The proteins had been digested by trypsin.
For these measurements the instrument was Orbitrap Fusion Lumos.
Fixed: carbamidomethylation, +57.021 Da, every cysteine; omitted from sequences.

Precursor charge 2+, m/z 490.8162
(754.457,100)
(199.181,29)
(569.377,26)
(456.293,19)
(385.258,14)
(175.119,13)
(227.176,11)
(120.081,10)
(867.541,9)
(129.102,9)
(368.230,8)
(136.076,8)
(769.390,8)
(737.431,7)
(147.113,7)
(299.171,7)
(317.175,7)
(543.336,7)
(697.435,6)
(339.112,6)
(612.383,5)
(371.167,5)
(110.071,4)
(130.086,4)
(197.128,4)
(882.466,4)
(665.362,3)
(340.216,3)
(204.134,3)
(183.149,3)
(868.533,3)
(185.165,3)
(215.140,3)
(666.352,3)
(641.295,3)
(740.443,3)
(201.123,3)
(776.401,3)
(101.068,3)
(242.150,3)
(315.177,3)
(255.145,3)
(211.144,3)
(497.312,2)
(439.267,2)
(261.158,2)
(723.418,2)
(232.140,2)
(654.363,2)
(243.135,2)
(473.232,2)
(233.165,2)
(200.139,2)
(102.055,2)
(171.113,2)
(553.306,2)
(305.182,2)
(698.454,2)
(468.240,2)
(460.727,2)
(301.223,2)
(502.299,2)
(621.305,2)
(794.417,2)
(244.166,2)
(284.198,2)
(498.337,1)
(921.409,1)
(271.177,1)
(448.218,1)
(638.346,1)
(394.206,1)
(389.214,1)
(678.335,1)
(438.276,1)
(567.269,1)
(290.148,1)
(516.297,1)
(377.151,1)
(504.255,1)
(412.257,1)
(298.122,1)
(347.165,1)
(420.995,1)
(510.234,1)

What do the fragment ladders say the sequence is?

The neutral mass is 979.618 Da for the 2+ precursor at m/z 490.8162.

y-ion series, C-terminus onward, starting at 19.018 (water plus a proton):
y1 175.119: +156.101 = R
y3 385.258: +210.139 = a gap consistent with L/I + P
y4 456.293: +71.035 = A
y5 569.377: +113.084 = L/I
y6 697.435: +128.058 = Q
y7 754.457: +57.022 = G
y8 867.541: +113.084 = L/I
Subtract the last y ion from the whole peptide (MH+): 113.08 = L/I

With a proton (1.007) as the starting point, the b ladder from the N-terminus reads:
b2 227.176: +226.169 = a mass that would fit L/I + L/I
b3 284.198: +57.022 = G
b4 412.257: +128.059 = Q

That gives LLGQLA<210.139>R; these steps do not settle the rest. I and L are not distinguished.

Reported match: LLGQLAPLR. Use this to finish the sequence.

210.139: PL, 210.137 by calculation
The whole peptide comes to 979.618 Da, against 979.618 measured.

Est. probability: 0.99
Assignments:
- y(1), 175.119
- y(3), 385.258
- y(4), 456.293
- y(5), 569.377
- y(6), 697.435
- y(7), 754.457
- y(8), 867.541
- b(2), 227.176
- b(3), 284.198
- b(4), 412.257
- y(2)-NH3, 271.177
- y(3)-NH3, 368.230
- y(4)-NH3, 439.267
- y(7)-NH3, 737.431
- a(2), 199.181
- internal LG, 171.113
- internal PL-CO, 183.149
- internal PL, 211.144
- internal QL, 242.150
- internal LGQ, 299.171